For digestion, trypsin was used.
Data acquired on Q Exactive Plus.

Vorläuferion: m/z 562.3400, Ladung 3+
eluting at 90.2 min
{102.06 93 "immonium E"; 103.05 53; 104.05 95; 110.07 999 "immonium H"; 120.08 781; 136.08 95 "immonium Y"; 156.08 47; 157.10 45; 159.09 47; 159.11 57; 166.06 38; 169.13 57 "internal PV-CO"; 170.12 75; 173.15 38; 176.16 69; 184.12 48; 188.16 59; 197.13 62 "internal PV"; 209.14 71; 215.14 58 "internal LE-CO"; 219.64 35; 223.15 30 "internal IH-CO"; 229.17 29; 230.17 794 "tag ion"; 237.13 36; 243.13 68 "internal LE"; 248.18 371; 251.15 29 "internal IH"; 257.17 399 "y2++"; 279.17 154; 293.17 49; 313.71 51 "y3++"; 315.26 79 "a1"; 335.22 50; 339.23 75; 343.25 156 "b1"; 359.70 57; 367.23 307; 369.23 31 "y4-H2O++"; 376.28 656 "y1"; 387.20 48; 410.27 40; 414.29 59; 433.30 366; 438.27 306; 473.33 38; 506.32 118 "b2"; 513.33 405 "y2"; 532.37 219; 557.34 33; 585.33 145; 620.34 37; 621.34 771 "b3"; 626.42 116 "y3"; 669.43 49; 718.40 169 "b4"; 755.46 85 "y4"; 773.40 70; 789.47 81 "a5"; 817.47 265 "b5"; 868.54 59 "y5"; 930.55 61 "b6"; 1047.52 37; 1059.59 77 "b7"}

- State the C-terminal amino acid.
  The residue is lysine (K).

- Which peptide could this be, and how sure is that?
  (+229.16)-LYDPVLEIHK(+229.16) (0.99)

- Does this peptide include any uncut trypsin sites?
  There are none.

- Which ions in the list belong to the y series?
  y1, y2, y3, y4 and y5.

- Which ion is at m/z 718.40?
  The identity of the m/z 718.40 peak is b4: the first 4 residues (LYDP), charge 1+.